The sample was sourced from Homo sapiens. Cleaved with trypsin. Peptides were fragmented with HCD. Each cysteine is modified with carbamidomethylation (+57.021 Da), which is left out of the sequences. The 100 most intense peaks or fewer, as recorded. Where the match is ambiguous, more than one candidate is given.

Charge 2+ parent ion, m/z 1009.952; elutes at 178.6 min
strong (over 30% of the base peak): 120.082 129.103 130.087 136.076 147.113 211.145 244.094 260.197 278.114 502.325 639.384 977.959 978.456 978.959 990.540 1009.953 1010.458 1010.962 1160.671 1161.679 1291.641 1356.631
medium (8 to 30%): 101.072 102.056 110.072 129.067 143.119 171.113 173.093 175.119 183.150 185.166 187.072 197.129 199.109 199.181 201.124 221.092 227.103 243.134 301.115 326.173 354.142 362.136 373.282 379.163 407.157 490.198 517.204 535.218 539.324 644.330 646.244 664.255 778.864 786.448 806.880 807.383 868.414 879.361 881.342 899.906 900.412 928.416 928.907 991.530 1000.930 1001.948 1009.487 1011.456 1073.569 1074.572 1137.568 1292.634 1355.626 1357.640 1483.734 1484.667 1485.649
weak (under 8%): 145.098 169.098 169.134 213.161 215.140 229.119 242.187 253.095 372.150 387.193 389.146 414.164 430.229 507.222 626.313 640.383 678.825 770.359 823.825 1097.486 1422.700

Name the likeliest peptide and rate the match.
YGGEGAESMM(+15.99)GFFHELLK
Chance of being right: 85%
Runners-up: YGGEGAESM(+15.99)MGFFHELLK 5%

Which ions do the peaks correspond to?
[(101.07, "int GA-CO"), (102.06, "E immonium"), (110.07, "H immonium"), (120.08, "F immonium"), (129.07, "int GA"), (129.10, "y1-H2O"), (130.09, "y1-NH3"), (136.08, "Y immonium"), (147.11, "y1"), (187.07, "int GE"), (215.14, "int EL-CO"), (221.09, "b2"), (242.19, "y2-H2O"), (243.13, "int EL"), (244.09, "int GGE"), (260.20, "y2"), (278.11, "b3"), (301.12, "int GGEG"), (373.28, "y3"), (379.16, "a4"), (389.15, "b4-H2O"), (407.16, "b4"), (502.33, "y4"), (507.22, "a6"), (517.20, "b6-H2O"), (535.22, "b6"), (639.38, "y5"), (640.38, "y5 isotope"), (646.24, "b7-H2O"), (664.26, "b7"), (786.45, "y6"), (806.88, "y14²⁺"), (807.38, "y14²⁺ isotope"), (823.83, "b15²⁺"), (899.91, "y16²⁺"), (900.41, "y16²⁺ isotope"), (928.42, "y17²⁺"), (977.96, "p-CH4SO²⁺"), (978.46, "p-CH4SO²⁺ isotope"), (978.96, "p-CH4SO²⁺ 2nd isotope"), (990.54, "y8"), (1009.95, "p²⁺"), (1010.46, "p²⁺ isotope"), (1010.96, "p²⁺ 2nd isotope"), (1011.46, "p²⁺ 3rd isotope"), (1137.57, "y9")]